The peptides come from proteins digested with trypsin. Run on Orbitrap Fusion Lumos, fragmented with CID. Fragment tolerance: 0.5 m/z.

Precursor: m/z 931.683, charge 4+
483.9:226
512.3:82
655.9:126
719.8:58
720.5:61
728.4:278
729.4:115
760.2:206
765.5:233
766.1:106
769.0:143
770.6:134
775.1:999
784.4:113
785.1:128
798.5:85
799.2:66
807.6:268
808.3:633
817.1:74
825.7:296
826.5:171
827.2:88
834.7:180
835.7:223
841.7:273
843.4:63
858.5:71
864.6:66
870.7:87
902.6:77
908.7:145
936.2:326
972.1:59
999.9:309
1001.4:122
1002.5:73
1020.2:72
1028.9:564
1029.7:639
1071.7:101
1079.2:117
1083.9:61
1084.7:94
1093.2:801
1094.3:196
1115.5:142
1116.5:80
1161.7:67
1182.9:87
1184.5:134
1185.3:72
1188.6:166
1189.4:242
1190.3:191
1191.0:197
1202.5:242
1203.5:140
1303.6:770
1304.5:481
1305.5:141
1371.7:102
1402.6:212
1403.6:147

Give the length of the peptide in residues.
28 residues long.

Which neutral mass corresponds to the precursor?
The value is 3722.703 Da, the product of (m/z − 1.00728) and 4.

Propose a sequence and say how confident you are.
[TMTpro]-NK[TMTpro]DQSEQETSDADQHVTSNASDSESSYR
Match probability: 99%

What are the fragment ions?
512.3,y4+
728.4,y6+ +SE
843.4,y7+ +D
1001.4,y9+ +AS
1115.5,y10+ +N
1202.5,y11+ +S
1303.6,y12+ +T
1402.6,y13+ +V
770.6,y14++ +H
1079.2,y20++
483.9,b3++ +[TMTpro]-NK[TMTpro]D
655.9,b6++ +QSE
784.4,b8++ +QE
936.2,b11++ +TSD
1093.2,b14++ +ADQ
1161.7,b15++ +H
775.1,b15+++
841.7,b17+++ +VT
999.9,b22+++
1184.5,y11-H2O+
729.4,y6+ isotope
1002.5,y9+ isotope
1116.5,y10+ isotope
1185.3,y11-H2O+ isotope
1203.5,y11+ isotope
1304.5,y12+ isotope
1403.6,y13+ isotope

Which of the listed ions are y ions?
y4, y6, y7, y9, y10, y11, y12, y13, y14 and y20.

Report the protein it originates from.
Isoform 2 of Disks large homolog 1 (DLG1, Q12959-2), residues 689 to 716.